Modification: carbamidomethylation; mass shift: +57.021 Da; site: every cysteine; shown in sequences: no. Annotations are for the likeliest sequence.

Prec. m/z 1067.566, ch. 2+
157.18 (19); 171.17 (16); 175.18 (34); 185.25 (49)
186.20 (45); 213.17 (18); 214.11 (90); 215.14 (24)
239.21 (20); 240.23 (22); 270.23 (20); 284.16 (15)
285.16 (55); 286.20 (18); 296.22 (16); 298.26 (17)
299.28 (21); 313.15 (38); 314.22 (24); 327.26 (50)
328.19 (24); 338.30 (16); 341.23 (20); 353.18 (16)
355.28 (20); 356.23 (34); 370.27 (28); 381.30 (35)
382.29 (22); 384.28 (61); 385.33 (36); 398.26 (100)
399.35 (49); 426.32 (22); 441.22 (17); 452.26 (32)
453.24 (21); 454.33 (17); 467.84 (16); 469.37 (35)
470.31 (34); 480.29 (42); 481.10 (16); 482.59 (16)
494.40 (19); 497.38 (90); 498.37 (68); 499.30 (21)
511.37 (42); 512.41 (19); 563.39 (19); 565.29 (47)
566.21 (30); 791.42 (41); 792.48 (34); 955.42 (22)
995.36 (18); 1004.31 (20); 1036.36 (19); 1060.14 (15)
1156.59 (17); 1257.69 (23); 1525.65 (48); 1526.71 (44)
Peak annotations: 175.18 -> y1 +R | 565.29 -> y4 +YVQ | 791.42 -> y6 +PE | 1156.59 -> y9 +TTY | 185.25 -> b2 +LA | 284.16 -> b3 +V | 398.26 -> b4 +N | 497.38 -> b5 +V | 285.16 -> y2-18 | 384.28 -> y3-18 | 381.30 -> b4-17 | 480.29 -> b5-17 | 370.27 -> a4 | 469.37 -> a5 | 157.18 -> a2 or y1-18 | 481.10 -> b5-17 M+1
Proposed sequence: LAVNVIPGDVTTYPEYVQR, probable
PTMs: none
Explained intensity: 34%
Bonds covered: 8 of 18
Protein: Uncharacterized protein (SPN3US_0065, G5DEF8)
Protein's organism: Salmonella phage
Precursor neutral mass: 2133.117 Da

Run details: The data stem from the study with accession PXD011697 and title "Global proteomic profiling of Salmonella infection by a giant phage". The biological material was derived from Salmonella phage SPN3US. Sample conditions: material: cells; medium: M9CA medium with glucose. The digestion used trypsin. Instrument | Orbitrap Fusion Lumos. Expect fragment mass errors of up to 0.5 m/z.